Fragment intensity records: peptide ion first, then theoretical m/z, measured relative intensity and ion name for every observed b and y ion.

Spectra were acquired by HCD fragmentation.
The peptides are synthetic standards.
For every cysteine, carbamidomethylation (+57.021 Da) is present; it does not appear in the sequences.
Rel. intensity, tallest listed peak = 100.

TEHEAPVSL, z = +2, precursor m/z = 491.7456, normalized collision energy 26
132.102|32% = y1
219.134|100% = y2
333.148|19% = b6^2
368.156|5% = b3
382.682|4% = b7^2
415.255|5% = y4
426.198|17% = b8^2
497.199|17% = b4
568.236|61% = b5
665.289|14% = b6
764.357|72% = b7
851.389|22% = b8

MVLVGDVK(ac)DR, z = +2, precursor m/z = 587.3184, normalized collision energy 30
175.119|6% = y1
231.116|63% = b2
290.146|2% = y2
344.200|38% = b3
415.722|4% = y7^2
443.269|3% = b4
460.251|5% = y3
472.264|5% = y8^2
559.320|15% = y4
674.347|10% = y5
731.368|100% = y6
830.437|55% = y7
943.521|54% = y8
1042.589|4% = y9

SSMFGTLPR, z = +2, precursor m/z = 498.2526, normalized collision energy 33
175.071|12% = b2
175.119|7% = y1
272.172|12% = y2
306.112|5% = b3
345.700|1% = y6^2
385.256|7% = y3
486.303|13% = y4
543.325|100% = y5
690.393|98% = y6
821.434|23% = y7
908.466|2% = y8

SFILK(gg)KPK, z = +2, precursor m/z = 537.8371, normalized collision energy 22
235.108|53% = b2
244.166|31% = y2
348.192|69% = b3
364.245|10% = y5^2
372.261|22% = y3
420.787|100% = y6^2
461.276|12% = b4
494.321|15% = y7^2
614.398|63% = y4
703.414|29% = b5
727.482|89% = y5
840.567|73% = y6

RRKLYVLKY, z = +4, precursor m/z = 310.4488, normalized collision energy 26
182.081|10% = y1
212.134|4% = y3^2
221.156|12% = b3^2
239.822|10% = b5^3
261.668|2% = y4^2
272.845|3% = b6^3
277.698|13% = b4^2
310.176|70% = y2
353.238|2% = b8^3
359.230|100% = b5^2
408.764|52% = b6^2
423.260|49% = y3
465.306|34% = b7^2
522.329|8% = y4
554.389|3% = b4
717.452|2% = b5
816.520|2% = b6

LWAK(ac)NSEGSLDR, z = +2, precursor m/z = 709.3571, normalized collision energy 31
175.119|11% = y1
290.146|4% = y2
300.171|38% = b2
371.208|6% = b3
403.230|3% = y3
490.262|4% = y4
524.257|5% = y9^2
541.313|4% = b4
547.283|17% = y5
559.775|2% = y10^2
652.815|7% = y11^2
655.356|2% = b5
676.326|10% = y6
763.358|23% = y7
877.401|53% = y8
1047.506|39% = y9
1118.544|100% = y10
1304.623|4% = y11

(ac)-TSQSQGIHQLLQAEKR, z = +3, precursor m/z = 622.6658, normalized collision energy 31
175.119|16% = y1
252.150|2% = y4^2
303.214|20% = y2
316.180|1% = y5^2
359.156|5% = b3
372.722|2% = y6^2
432.257|4% = y3
446.188|5% = b4
493.293|3% = y8^2
503.294|15% = y4
561.823|37% = y9^2
618.365|5% = y10^2
631.352|25% = y5
646.875|45% = y11^2
710.905|19% = y12^2
744.436|21% = y6
754.421|100% = y13^2
818.450|7% = y14^2
857.520|17% = y7
861.966|29% = y15^2
985.579|17% = y8
1009.470|2% = b9
1122.638|13% = y9
1292.743|3% = y11

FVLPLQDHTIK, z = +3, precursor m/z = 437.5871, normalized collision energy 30
147.113|20% = y1
247.144|34% = b2
260.197|7% = y2
360.228|3% = b3
361.245|4% = y3
427.740|9% = y7^2
476.267|100% = y8^2
498.303|13% = y4
532.809|22% = y9^2
613.330|11% = y5
741.389|30% = y6
854.473|28% = y7
951.526|23% = y8